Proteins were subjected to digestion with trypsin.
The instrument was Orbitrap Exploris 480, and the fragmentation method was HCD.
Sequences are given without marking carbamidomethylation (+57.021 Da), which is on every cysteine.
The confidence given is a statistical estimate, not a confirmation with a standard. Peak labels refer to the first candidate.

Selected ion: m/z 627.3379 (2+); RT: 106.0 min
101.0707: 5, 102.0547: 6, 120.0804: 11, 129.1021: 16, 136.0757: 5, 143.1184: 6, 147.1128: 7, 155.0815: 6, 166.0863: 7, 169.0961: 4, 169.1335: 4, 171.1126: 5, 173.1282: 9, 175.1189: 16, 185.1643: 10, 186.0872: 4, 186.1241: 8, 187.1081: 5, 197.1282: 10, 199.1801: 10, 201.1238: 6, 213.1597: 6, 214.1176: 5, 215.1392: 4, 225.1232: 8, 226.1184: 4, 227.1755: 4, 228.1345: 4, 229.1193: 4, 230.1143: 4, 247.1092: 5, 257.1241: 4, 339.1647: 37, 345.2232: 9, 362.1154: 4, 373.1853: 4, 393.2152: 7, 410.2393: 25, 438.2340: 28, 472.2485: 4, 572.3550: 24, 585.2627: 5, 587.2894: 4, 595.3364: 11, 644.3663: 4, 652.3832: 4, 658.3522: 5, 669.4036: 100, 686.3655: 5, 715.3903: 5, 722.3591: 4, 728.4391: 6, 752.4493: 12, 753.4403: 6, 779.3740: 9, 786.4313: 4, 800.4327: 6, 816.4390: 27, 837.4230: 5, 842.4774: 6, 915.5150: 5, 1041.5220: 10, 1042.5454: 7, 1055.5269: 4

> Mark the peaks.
[(175.1189, "y1"), (345.2232, "y3"), (572.3550, "y5"), (669.4036, "y6"), (816.4390, "y7"), (915.5150, "y8"), (225.1232, "b2"), (339.1647, "b3"), (438.2340, "b4"), (585.2627, "b5"), (652.3832, "y6-NH3"), (197.1282, "a2"), (410.2393, "a4"), (595.3364, "precursor-CH4SO 2+"), (143.1184, "internal IG-CO"), (171.1126, "internal IG"), (186.1241, "internal NV-CO"), (214.1176, "internal NV"), (228.1345, "internal LN"), (247.1092, "internal VM[Oxidation]"), (101.0707, "imm(Q)")]

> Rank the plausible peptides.
[Gln->pyro-Glu]-QLNVM[Oxidation]PNIGIR [almost certain]